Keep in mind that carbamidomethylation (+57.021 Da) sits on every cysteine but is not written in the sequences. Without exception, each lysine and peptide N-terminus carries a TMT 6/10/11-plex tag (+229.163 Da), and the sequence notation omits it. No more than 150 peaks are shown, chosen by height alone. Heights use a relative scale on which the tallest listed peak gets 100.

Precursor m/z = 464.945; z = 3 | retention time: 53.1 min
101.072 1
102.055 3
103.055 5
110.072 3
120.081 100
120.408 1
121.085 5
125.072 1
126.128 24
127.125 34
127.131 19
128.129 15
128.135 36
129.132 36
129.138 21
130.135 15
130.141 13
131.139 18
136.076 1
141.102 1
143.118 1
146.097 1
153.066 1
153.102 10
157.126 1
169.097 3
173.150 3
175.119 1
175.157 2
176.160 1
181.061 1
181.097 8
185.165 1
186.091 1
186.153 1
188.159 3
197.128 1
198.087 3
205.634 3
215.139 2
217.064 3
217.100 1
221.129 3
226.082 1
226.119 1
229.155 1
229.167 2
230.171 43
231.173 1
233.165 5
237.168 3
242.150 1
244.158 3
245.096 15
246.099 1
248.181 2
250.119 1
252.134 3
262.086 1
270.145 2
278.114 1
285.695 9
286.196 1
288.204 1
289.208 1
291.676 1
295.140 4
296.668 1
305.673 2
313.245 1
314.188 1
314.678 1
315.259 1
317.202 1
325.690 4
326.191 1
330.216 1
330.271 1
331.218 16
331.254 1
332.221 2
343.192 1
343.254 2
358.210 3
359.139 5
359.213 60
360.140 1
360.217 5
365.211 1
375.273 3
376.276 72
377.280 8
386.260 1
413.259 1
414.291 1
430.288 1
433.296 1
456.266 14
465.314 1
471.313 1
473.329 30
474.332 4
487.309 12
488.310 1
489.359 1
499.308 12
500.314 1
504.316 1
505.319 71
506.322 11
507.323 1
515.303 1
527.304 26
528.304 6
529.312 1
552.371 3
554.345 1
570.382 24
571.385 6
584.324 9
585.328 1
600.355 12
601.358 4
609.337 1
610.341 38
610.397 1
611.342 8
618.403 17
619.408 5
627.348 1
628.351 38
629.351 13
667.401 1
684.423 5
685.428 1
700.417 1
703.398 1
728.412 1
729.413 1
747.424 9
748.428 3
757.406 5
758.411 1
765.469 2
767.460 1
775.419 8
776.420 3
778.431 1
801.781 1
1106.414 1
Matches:
1. EPATFIEK: 0.99
Modified residues: only the fixed ones
Calculated monoisotopic mass: 1391.8066 Da
Matched intensity: 78%
Backbone bonds with an ion: 7 of 7
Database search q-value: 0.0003
Residues whose order the peaks leave open: none
Annotated peaks: {"102.055": "imm. E", "120.081": "imm. F", "121.085": "imm. F M+1", "126.128": "reporter", "127.125": "reporter", "127.131": "reporter", "128.129": "reporter", "128.135": "reporter", "129.132": "reporter", "129.138": "reporter", "130.135": "reporter", "130.141": "reporter", "131.139": "reporter", "141.102": "int. PA-28", "169.097": "int. PA", "230.171": "whole tag", "231.173": "whole tag M+1", "244.158": "y_2-18^2", "252.134": "int. PAT-18", "270.145": "int. PAT", "331.218": "a_1", "332.221": "a_1 M+1", "359.213": "b_1", "360.217": "b_1 M+1", "376.276": "y_1", "377.280": "y_1 M+1", "456.266": "b_2", "487.309": "y_2-18", "488.310": "y_2-18 M+1", "499.308": "a_3", "500.314": "a_3 M+1", "505.319": "y_2", "506.322": "y_2 M+1", "507.323": "y_2 M+2", "527.304": "b_3", "528.304": "b_3 M+1", "529.312": "b_3 M+2", "600.355": "a_4", "601.358": "a_4 M+1", "610.341": "b_4-18", "611.342": "b_4-18 M+1", "618.403": "y_3", "619.408": "y_3 M+1", "628.351": "b_4", "629.351": "b_4 M+1", "747.424": "a_5", "748.428": "a_5 M+1", "757.406": "b_5-18", "758.411": "b_5-18 M+1", "765.469": "y_4", "775.419": "b_5", "776.420": "b_5 M+1"}

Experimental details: Sample: Mus musculus. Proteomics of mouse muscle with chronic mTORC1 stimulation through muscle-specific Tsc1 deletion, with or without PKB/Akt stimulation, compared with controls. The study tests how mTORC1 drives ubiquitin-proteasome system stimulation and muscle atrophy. The sample: material: skeletal muscle. Proteins were cut into peptides with trypsin. Measured on Q Exactive HF.